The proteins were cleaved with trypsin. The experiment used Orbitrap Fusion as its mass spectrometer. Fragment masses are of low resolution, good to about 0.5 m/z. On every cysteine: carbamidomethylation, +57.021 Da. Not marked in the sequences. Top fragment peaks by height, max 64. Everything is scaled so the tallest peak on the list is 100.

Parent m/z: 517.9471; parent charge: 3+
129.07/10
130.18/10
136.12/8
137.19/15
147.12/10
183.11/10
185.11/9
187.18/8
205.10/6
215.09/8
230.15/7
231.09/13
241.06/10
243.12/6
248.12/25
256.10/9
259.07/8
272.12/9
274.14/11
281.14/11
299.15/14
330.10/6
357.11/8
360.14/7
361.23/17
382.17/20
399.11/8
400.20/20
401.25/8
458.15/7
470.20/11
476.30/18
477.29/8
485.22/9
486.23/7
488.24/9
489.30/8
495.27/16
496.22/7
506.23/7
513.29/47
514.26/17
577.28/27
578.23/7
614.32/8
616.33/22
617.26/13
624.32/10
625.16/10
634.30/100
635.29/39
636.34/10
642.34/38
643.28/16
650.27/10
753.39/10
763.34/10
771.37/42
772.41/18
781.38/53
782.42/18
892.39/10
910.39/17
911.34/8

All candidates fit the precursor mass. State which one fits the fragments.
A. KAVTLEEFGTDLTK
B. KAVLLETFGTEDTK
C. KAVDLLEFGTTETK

Best fit: A
Ion types: b and y; matched: 14 for A, 6 for B and 5 for C.

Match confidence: 0.99
Ions assigned: y(1)-H2O = 129.07, y(1) = 147.12, b(2)-NH3 = 183.11, y(2)-H2O = 230.15, y(2)-NH3 = 231.09, y(2) = 248.12, b(3)-H2O = 281.14, b(3) = 299.15, y(3) = 361.23, b(4)-H2O or y(7)-H2O^2 = 382.17, b(4) = 400.20, y(4)-H2O = 458.15, y(4) = 476.30, b(9)^2 = 488.24, b(5)-H2O = 495.27, b(5) = 513.29, b(5) iso1 = 514.26, y(5) = 577.28, y(5) iso1 = 578.23, a(6) = 614.32, y(6)-H2O = 616.33, b(6)-H2O = 624.32, y(6) = 634.30, y(6) iso1 = 635.29, b(6) = 642.34, b(6) iso1 = 643.28, b(7)-H2O = 753.39, b(7) = 771.37, b(7) iso1 = 772.41, y(7) = 781.38, y(7) iso1 = 782.42, y(8) = 910.39, y(8) iso1 = 911.34